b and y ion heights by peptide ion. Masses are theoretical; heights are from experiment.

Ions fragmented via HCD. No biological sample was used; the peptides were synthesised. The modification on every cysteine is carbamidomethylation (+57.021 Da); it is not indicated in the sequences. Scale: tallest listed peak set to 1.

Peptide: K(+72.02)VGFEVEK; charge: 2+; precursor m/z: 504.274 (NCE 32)
-----
147.11 / 0.20 y1
276.16 / 0.16 y2
300.19 / 0.18 b2
326.17 / 0.01 y5^2
357.21 / 0.07 b3
375.22 / 0.15 y3
504.28 / 0.76 b4
633.32 / 0.04 b5
651.33 / 0.06 y5
708.36 / 1.00 y6
732.39 / 0.02 b6
807.42 / 0.29 y7
861.44 / 0.01 b7
-----

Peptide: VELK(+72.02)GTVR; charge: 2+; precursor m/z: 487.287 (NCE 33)
-----
175.12 / 0.17 y1
229.12 / 0.47 b2
274.19 / 0.03 y2
316.69 / 0.07 y5^2
342.20 / 0.02 b3
373.23 / 0.13 y6^2
375.24 / 0.04 y3
400.23 / 0.01 b7^2
432.26 / 0.75 y4
542.32 / 0.01 b4
632.37 / 0.60 y5
745.46 / 1.00 y6
874.50 / 0.34 y7
-----

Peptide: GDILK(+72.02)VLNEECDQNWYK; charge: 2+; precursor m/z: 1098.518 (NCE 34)
-----
147.11 / 0.18 y1
286.14 / 1.00 b3
310.18 / 0.42 y2
399.22 / 0.39 b4
496.26 / 0.32 y3
599.34 / 0.53 b5
610.30 / 0.31 y4
698.41 / 0.20 b6
738.36 / 0.30 y5
853.38 / 0.14 y6
-----

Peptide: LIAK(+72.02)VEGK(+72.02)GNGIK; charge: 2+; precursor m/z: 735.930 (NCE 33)
-----
147.11 / 0.10 y1
227.18 / 0.50 b2
260.20 / 0.03 y2
298.21 / 0.09 b3
317.22 / 0.09 y3
431.26 / 0.08 y4
487.27 / 0.01 y9^2
488.28 / 0.29 y5
498.33 / 0.14 b4
587.33 / 0.08 y10^2
597.40 / 0.02 b5
622.85 / 0.02 y11^2
688.40 / 0.09 y6
726.44 / 0.01 b6
745.42 / 0.50 y7
874.46 / 0.83 y8
973.53 / 1.00 y9
1173.65 / 0.25 y10
1244.68 / 0.63 y11
-----

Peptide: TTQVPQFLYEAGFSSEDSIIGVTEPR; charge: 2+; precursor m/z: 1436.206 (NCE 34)
-----
175.12 / 1.00 y1
272.17 / 0.63 y2
331.16 / 0.16 b3
430.23 / 0.09 b4
502.26 / 0.13 y4
658.35 / 0.22 y6
771.44 / 0.20 y7
971.55 / 0.21 y9
1302.65 / 0.09 y12
1389.69 / 0.19 y13
1593.78 / 0.17 y15
1664.81 / 0.11 y16
-----